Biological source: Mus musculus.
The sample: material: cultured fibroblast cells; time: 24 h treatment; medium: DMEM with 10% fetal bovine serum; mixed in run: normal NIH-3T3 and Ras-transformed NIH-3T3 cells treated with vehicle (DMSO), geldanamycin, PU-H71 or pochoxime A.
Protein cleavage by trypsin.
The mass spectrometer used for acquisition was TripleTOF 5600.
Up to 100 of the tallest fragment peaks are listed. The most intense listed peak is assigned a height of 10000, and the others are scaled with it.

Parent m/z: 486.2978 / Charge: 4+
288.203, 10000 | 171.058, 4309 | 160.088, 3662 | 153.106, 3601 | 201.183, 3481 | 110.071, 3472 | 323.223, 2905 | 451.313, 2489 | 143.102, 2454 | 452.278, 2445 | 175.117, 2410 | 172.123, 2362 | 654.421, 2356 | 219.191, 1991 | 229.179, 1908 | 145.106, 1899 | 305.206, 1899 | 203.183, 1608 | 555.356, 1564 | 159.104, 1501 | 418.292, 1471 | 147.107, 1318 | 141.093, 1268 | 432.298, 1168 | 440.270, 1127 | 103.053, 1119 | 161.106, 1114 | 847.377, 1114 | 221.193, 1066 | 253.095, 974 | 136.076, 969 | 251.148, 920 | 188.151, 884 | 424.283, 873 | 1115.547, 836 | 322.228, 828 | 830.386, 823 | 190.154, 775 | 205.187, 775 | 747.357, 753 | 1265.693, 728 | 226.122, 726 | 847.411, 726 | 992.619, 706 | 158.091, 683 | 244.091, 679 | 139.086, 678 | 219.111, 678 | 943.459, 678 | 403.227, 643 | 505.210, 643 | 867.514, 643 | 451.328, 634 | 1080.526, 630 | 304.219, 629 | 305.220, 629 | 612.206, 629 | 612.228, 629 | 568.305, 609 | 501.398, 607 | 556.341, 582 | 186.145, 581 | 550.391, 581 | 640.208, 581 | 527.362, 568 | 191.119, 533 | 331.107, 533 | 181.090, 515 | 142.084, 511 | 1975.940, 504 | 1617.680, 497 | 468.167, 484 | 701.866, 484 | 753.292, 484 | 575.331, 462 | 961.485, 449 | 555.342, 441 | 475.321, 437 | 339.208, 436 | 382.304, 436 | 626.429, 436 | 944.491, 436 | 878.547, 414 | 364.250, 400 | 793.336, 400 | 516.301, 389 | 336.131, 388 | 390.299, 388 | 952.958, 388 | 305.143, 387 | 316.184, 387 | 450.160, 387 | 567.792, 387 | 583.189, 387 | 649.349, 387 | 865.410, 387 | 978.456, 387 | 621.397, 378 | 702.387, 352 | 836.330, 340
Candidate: [+304.2054]-LHVPQIPTMAVK[+304.2054]
Posterior probability: 90%
Mods: an iTRAQ 8-plex tag on the N-terminus and an iTRAQ 8-plex tag on K12
Bonds covered: 7 of 11
Protein match: Pre-mRNA cleavage complex 2 protein Pcf11 (Pcf11, G3X9Z4)
Protein positions: 256-267
Neutral mass: 1941.162 Da
Order not fixed by the main ion series: P4-Q5, P7-A10
Peak identities:
110.07	H immonium
390.30	a1
418.29	b1
440.27	b5 2+
451.31	y1
527.36	a2
550.39	y2
555.36	b2
626.43	a3
654.42	b3
992.62	b6